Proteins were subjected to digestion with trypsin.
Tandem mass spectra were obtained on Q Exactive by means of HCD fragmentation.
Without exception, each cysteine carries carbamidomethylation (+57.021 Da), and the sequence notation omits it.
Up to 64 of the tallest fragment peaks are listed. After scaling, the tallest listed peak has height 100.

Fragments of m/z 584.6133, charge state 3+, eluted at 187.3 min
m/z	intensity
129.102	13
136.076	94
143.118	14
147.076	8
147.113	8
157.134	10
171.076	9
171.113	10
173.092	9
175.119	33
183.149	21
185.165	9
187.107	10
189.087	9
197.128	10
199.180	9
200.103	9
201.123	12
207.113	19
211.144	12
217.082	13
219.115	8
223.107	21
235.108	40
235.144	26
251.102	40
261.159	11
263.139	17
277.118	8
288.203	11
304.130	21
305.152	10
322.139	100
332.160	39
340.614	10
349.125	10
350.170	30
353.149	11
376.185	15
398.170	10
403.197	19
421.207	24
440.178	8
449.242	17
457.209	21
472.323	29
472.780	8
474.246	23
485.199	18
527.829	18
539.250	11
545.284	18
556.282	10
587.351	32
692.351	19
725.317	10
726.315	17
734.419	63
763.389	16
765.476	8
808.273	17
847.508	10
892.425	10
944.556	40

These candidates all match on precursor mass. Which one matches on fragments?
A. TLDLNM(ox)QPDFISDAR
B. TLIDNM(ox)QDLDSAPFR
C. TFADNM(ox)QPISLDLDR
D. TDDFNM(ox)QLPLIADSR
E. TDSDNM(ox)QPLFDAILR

E, namely TDSDNM(ox)QPLFDAILR. Compare the matched b and y ions: 1 for A, 1 for B, 1 for C, 2 for D and 10 for E.

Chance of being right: 0.99
Peak identities:
y6 734.419
y8 944.556
y1 175.119
y5 587.351
y4 472.323
b7 808.273
internal LFD 376.185
b2 217.082
y2 288.203
y7 847.508
a2 189.087
y8++ 472.780